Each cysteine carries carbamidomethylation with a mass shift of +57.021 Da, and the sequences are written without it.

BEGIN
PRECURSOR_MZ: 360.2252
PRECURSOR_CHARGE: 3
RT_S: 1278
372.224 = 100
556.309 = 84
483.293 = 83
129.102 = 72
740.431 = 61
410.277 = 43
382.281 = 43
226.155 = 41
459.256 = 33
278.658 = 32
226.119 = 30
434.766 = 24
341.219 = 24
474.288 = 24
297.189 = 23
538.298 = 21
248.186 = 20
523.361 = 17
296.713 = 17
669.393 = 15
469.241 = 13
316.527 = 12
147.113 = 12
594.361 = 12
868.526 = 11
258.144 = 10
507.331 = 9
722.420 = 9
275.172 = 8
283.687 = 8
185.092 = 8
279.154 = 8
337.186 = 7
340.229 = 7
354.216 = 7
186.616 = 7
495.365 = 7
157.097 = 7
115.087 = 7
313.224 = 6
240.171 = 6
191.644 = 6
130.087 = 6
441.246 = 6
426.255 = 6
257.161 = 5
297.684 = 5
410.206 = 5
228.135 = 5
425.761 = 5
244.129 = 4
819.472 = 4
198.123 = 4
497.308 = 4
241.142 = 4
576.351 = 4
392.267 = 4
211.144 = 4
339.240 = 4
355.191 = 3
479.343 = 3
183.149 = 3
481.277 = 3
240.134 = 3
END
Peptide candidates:
1) IPKALPSPQK - 0.99
Modified residues: none; Molecular formula: C50H87N13O13; Calculated mass: 1077.6546 Da; Residues the ladder does not order: none
Fragment annotation:
ion	m/z
y1-H2O	129.102
y1-NH3	130.087
y1	147.113
internal PS-CO	157.097
a2	183.149
internal PS	185.092
y3²⁺	186.616
internal PQ-CO	198.123
b2	211.144
internal PQ	226.119
internal PK	226.155
y2-H2O	257.161
y2-NH3	258.144
y2	275.172
y5²⁺	278.658
internal KAL	313.224
b3	339.240
y3-H2O	354.216
y3	372.224
a4	382.281
b4-H2O	392.267
internal PSPQ	410.206
b4	410.277
y8-H2O²⁺	425.761
y8-NH3²⁺	426.255
y8²⁺	434.766
y4-H2O	441.246
y4	459.256
y9-H2O²⁺	474.288
y9²⁺	483.293
a5	495.365
internal PKALP	507.331
b5	523.361
y5-H2O	538.298
y5	556.309
internal PKALPS	594.361
y6	669.393
y7-H2O	722.420
y7	740.431
y8	868.526

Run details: Experimental condition: run type: standard. The method of fragmentation was HCD. No biological sample was used; the peptides were synthesised.